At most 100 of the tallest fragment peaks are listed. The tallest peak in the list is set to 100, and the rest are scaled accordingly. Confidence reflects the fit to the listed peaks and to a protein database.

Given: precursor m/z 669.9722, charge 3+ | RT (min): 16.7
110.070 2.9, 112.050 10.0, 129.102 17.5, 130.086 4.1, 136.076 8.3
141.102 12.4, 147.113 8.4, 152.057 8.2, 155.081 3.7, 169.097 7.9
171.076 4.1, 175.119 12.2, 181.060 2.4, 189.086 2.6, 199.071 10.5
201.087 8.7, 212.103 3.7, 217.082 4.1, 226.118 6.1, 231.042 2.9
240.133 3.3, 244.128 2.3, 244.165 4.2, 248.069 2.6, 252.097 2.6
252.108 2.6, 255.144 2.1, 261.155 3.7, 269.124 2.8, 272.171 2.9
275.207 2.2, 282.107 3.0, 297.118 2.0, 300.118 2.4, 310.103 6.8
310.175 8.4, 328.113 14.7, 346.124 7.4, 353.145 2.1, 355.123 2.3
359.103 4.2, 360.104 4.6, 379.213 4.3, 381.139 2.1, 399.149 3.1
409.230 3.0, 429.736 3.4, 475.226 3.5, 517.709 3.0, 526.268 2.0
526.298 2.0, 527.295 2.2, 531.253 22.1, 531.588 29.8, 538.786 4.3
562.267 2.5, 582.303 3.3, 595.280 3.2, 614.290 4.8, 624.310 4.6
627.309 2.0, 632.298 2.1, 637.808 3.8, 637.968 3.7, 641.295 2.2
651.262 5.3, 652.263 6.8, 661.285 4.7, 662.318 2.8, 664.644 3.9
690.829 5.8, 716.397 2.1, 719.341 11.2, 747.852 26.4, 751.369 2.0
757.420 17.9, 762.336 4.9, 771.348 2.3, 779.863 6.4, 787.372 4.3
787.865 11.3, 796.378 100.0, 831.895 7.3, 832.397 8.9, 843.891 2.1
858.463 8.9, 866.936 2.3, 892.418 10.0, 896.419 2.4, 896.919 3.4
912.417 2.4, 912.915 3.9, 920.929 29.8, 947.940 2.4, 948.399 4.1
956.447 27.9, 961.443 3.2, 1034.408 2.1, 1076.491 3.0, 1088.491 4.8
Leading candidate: ESEAPGGGC[Carbamidomethyl]SSGGAAPARHPR
Match probability: 0.99
Runners-up: n/a
Modified residues: carbamidomethylation on C9
Elemental formula: C79H126N30O30S
Fragment ions: {"110.070": "imm(H)", "175.119": "y1", "189.086": "a2", "199.071": "b2-18", "212.103": "PGG internal", "217.082": "b2", "226.118": "APG internal", "240.133": "AAP internal", "255.144": "y2-17", "269.124": "PGGG internal", "272.171": "y2", "310.175": "y5-17^2", "328.113": "b3-18", "346.124": "b3", "399.149": "b4-18", "409.230": "y3", "429.736": "y8-17^2", "538.786": "y11^2", "582.303": "y12^2", "662.318": "y13^2", "690.829": "y14^2", "716.397": "y6-17", "719.341": "y15^2", "747.852": "y16^2", "787.372": "y17-18^2", "787.865": "y17-17^2", "796.378": "y17^2", "831.895": "y18^2", "832.397": "y18^2 iso1", "858.463": "y8-17", "896.419": "y19^2", "896.919": "y19^2 iso1"}

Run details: The biological source of the sample is Homo sapiens. The sample: clinical group: histologically normal; time: adult; material: frontal cortex; extract: basic reversed-phase peptide fractionation; method: basic reversed-phase fractionation, LTQ Orbitrap Elite; fraction: 02. Proteins were subjected to digestion with trypsin. The fragments were produced by HCD.